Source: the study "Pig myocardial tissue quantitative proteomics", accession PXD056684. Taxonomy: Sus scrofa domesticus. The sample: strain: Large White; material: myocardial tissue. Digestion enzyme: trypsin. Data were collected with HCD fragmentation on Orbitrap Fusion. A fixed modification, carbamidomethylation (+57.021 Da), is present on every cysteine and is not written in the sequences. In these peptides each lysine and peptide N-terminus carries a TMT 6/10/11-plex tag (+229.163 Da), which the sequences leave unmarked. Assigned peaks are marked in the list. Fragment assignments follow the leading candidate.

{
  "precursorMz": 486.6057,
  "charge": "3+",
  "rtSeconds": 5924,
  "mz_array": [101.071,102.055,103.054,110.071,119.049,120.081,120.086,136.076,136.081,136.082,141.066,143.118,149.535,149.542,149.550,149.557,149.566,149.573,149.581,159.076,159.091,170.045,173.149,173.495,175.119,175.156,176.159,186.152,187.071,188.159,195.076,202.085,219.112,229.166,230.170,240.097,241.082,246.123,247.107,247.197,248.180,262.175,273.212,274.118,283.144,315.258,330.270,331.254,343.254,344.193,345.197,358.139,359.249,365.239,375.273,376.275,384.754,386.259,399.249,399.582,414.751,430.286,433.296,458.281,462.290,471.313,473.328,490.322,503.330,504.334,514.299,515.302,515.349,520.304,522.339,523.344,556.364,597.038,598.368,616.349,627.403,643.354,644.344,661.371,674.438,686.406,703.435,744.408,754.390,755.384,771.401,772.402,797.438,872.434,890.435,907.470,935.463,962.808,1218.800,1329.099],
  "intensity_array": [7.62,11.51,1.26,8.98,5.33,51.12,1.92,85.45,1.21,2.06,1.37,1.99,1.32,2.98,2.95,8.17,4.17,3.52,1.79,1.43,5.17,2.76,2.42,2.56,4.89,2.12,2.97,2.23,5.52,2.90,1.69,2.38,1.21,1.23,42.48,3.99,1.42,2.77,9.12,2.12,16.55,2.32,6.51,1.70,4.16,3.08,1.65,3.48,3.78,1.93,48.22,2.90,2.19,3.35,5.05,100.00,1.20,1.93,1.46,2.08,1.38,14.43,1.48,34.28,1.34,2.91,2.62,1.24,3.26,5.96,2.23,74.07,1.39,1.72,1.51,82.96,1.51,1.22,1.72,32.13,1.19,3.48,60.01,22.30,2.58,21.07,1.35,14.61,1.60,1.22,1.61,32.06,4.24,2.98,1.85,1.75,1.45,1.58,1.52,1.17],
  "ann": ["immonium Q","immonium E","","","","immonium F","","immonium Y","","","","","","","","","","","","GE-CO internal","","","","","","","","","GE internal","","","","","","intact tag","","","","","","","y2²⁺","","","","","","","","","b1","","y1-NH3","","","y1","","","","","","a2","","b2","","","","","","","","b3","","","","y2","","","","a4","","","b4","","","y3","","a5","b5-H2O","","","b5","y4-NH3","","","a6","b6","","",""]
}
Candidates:
- DLGEQYFK (confidence 0.99)
Modified residues: only the fixed ones
Mass error: -1.0 ppm
Backbone bonds with an ion: 7 of 7
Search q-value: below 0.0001
Neutral mass: 1456.795 Da
Order taken from the database: none